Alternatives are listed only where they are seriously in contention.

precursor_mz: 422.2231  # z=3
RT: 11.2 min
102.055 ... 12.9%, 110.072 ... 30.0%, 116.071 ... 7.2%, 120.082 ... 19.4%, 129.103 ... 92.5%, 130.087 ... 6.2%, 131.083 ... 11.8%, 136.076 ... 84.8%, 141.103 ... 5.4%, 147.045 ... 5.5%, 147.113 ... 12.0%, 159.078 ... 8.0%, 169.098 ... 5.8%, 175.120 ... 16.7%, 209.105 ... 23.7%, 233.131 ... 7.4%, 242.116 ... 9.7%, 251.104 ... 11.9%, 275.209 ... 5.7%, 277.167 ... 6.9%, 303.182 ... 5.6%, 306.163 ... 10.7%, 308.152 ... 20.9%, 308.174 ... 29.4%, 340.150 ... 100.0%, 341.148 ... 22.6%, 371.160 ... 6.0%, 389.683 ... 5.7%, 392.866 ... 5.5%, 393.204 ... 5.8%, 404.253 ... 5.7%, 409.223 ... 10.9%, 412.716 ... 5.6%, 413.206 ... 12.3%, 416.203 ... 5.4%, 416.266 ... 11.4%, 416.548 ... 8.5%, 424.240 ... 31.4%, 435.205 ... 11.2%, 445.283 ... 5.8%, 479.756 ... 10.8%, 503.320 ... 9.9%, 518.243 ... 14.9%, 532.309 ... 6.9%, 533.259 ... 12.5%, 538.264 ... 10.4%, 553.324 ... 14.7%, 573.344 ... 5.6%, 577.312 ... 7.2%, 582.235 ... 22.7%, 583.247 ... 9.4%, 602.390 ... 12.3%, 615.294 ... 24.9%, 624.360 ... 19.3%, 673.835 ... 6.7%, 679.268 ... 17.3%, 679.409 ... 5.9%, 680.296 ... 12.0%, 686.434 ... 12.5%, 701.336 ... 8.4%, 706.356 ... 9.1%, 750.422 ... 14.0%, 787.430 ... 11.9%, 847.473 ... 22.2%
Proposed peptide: AKDYYAHLQR (confidence 99%)
PTMs: none
Precursor error: +9.0 ppm
Intensity explained: 23%
Bond coverage: 7 of 9
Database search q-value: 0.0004
From protein: Protein GrpE (grpE, A0A8S0VVF0)
Residues: 122-131
Taxon: Acididesulfobacillus acetoxydans
Neutral mass: 1263.647 Da
Peak labels:
- 110.072: Imm-H
- 136.076: Imm-Y
- 175.120: y1
- 277.167: y4^2+
- 303.182: y2
- 416.203: b7-H2O^2+
- 416.266: y3
- 416.548: prec-NH3^3+
- 533.259: y8^2+
- 553.324: y4
- 624.360: y5
- 787.430: y6
Probable second peptide in the scan: IKTPSADEPAFQKEK, charge 4, m/z 422.98; its peaks: y1 147.113, y3 404.253, y4 532.309, y6 750.422, y7 847.473

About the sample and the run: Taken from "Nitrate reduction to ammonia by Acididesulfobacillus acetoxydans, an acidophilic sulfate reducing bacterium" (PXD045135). Organism of origin: Acididesulfobacillus acetoxydans. Acididesulfobacillus acetoxydans, an acidophilic sulfate reducer, was grown with nitrate or sulfate as electron acceptor to find enzymes of dissimilatory nitrate reduction to ammonium. Comparative proteomics of four biological replicates per condition was performed. Recorded for this sample: strain: DSM 29876; material: cells; medium: anoxic basal medium with glycerol and yeast extract; time: mid-exponential phase; treatment: sulfate as electron acceptor (20 mM sulfate). The peptides result from digestion with trypsin. MS instrument: Orbitrap Exploris 480 | fragmentation: HCD.